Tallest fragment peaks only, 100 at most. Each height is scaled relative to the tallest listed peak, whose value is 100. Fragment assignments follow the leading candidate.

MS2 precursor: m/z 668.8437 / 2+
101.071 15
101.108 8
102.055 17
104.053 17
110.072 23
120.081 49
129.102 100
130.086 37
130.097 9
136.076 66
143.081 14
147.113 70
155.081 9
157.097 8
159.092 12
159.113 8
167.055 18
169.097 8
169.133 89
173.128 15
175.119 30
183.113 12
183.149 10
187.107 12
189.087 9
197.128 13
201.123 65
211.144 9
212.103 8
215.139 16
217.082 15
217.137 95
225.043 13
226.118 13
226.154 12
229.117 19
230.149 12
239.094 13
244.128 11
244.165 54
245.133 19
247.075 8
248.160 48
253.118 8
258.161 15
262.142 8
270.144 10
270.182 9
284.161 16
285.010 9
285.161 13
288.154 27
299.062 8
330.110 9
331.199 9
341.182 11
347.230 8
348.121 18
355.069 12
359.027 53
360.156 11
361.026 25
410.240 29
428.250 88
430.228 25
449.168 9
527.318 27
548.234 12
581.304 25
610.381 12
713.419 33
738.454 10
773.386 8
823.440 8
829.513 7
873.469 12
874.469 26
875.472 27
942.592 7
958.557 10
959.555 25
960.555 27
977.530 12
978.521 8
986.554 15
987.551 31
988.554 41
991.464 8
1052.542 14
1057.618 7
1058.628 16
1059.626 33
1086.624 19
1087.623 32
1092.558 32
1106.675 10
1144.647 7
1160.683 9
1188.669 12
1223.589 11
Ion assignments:
y1 147.113
y2 244.165
y3 331.199
y4 428.250
y5 527.318
y7 713.419
y9 977.530
y10 1092.558
y11 1223.589
b2 245.133
b3 360.156
y1-H2O 129.102
y1-NH3 130.086
y2-H2O 226.154
y4-H2O 410.240
y8-NH3++ 430.228
a2 217.137
internal VPS 284.161
internal MN[Deamidated]T-H2O 330.110
internal MN[Deamidated]T 348.121
K immonium 101.108
M immonium 104.053
Y immonium 136.076
Sequence: IMN[Deamidated]TYSVVPSPK
Estimated probability: 0.99
Other possibilities: none
Modified residues: deamidation on N3; Calculated mass: 1335.6744 Da; Matched intensity: 37%; Cleavages seen: 9 of 11; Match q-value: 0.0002

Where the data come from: The analysed material came from Drosophila melanogaster. The enzyme used for digestion was trypsin. Instrument: Q Exactive, HCD.